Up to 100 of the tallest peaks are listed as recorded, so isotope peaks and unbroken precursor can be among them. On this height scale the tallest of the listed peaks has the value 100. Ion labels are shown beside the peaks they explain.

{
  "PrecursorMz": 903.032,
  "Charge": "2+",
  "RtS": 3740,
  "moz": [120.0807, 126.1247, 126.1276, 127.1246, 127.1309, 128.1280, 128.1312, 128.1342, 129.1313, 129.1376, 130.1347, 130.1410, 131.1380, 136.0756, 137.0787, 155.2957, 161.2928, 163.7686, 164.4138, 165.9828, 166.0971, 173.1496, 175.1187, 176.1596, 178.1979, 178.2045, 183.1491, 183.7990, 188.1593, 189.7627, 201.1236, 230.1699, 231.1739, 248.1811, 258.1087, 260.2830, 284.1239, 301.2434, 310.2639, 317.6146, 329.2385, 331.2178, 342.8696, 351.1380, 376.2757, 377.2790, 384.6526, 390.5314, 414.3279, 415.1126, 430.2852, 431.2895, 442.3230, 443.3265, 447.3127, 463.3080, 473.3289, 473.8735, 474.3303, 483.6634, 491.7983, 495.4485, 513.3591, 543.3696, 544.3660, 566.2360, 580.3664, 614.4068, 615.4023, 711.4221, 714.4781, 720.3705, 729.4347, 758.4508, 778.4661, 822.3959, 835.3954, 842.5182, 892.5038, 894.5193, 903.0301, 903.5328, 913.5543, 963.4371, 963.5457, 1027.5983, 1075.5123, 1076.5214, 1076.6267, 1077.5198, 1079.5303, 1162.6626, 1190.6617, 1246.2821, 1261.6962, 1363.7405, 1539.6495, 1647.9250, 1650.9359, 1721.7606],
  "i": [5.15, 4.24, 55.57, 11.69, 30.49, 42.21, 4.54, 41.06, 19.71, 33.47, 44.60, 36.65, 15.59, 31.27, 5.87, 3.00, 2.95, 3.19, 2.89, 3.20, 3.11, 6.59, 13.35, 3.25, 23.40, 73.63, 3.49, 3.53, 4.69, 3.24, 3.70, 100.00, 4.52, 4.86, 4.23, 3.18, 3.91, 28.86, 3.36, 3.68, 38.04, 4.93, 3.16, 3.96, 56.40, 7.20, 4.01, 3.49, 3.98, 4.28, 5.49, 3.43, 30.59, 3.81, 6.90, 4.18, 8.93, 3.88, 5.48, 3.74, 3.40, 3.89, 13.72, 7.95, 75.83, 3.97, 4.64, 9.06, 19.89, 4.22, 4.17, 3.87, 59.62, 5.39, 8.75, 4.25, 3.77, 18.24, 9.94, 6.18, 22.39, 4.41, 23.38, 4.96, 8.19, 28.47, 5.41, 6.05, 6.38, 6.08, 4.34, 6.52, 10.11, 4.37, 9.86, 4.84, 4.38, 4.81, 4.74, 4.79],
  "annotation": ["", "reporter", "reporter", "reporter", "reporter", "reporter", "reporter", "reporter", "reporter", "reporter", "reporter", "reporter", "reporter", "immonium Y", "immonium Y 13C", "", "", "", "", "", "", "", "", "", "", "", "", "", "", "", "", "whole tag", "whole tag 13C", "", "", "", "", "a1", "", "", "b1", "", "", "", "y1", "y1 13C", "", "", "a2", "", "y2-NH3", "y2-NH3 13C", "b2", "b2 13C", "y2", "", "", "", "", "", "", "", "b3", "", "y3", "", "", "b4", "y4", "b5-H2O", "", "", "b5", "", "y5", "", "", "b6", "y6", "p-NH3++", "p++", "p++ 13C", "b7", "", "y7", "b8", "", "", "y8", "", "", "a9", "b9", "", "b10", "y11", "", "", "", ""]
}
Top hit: [+229.1629]-VIATDLANYAPAK[+229.1629]
Confidence in the match: almost certain
Modifications: a TMT 6/10/11-plex tag on the N-terminus and a TMT 6/10/11-plex tag on K13; Chemical formula: C77[13C]8H139N17[15N]2O23; Monoisotopic mass: 1804.0500 Da; Share of listed intensity explained: 75%; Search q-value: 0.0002; Protein match: Sec1 family domain-containing protein 2 (Scfd2, Q8BTY8); Location: 245-257; Taxon: Mus musculus; Measured neutral mass: 1804.049 Da; Residues the ladder does not order: none

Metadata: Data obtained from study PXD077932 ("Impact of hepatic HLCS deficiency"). The material is from Mus musculus. Sample conditions: run type: fraction series; material: liver; genotype: Hlcs floxed; time: 24 h fasted; tmt mix: eGFP-injected control and iCre-injected Hlcs liver knockout; fraction: 10. The digesting enzyme was trypsin. The mass spectrometer used was Orbitrap Fusion Lumos, with HCD as the fragmentation method.